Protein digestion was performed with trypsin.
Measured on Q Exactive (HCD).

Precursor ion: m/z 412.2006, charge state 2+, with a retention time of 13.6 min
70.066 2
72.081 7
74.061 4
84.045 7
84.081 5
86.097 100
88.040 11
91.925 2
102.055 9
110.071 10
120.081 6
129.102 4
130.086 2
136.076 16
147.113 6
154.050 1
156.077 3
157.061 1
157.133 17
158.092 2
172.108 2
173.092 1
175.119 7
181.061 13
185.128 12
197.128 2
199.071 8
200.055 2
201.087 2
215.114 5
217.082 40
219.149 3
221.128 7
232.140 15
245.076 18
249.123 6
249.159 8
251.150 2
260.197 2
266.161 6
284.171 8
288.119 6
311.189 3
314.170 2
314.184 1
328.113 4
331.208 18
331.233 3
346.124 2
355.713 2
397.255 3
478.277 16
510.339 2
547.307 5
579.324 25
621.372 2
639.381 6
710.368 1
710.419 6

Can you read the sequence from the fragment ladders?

Precursor neutral mass is 822.387 Da (m/z 412.2006, charge state 2+).

Reading from the C-terminal end, the y series starts at water plus a proton (19.018):
y1 175.119: +156.101 = R
y2 232.140: +57.021 = G
y3 331.208: +99.068 = V
y4 478.277: +147.069 = F
y5 579.324: +101.047 = T
Last y ion to MH+: 244.07 = a gap consistent with D + E, or M(+15.99) + P

Here is the b series, read from the N-terminus and starting from a proton (1.007):
b2 245.076: +244.069 = a gap consistent with D + E, or M(+15.99) + P
b3 346.124: +101.048 = T

Result: [gap 244.069]TFVGR, incomplete where a mass is shown.

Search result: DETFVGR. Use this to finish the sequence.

244.069 = DE (calculated 244.070)
Peptide mass: 822.387 Da (calculated).

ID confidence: 99%
Peaks accounted for:
* 217.082 = a2
* 579.324 = y5
* 331.208 = y3
* 245.076 = b2
* 478.277 = y4
* 232.140 = y2
* 88.040 = a1
* 102.055 = immonium E
* 175.119 = y1
* 84.045 = immonium E-H2O
* 72.081 = immonium V
* 120.081 = immonium F
* 215.114 = y2-NH3
* 328.113 = b3-H2O
* 74.061 = immonium T
* 158.092 = y1-NH3
* 346.124 = b3
* 314.184 = y3-NH3